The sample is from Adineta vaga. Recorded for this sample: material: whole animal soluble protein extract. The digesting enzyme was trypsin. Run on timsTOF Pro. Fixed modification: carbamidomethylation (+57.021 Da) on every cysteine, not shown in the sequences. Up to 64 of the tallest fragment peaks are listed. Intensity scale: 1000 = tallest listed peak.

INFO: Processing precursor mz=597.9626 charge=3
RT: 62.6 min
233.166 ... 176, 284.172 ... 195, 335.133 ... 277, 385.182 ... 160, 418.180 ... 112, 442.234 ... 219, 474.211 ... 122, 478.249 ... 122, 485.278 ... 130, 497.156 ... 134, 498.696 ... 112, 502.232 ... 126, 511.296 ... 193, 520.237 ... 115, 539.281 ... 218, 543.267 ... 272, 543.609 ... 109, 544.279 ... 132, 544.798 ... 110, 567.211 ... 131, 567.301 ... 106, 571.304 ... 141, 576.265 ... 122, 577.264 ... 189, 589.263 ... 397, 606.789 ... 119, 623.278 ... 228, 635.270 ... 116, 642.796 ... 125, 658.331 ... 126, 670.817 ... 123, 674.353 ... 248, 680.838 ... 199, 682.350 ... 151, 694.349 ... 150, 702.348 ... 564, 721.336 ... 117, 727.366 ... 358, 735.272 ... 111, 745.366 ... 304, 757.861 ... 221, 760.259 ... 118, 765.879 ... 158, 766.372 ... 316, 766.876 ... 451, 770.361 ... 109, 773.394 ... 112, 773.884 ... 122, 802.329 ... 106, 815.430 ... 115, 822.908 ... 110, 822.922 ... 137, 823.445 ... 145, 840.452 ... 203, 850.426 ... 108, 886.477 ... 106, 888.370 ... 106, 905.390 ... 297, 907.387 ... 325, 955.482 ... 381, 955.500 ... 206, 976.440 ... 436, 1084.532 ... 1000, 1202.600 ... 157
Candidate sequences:
1. FLGNYIEDIDSHQLK	0.90
Chemical formula: C81H122N20O26; Mass error: -10.0 ppm; Order not fixed by the main ion series: G3-N4, Y5-I6, D10-K15
Fragment assignments:
233.166 a2
335.133 int. GNY
478.249 y8++
520.237 int. NYIE
680.838 y11++
727.366 y6
757.861 b13-H2O++
766.372 y13++
766.876 y13++ isotope
822.922 y14++
823.445 y7-NH3
840.452 y7
955.482 y8
1084.532 y9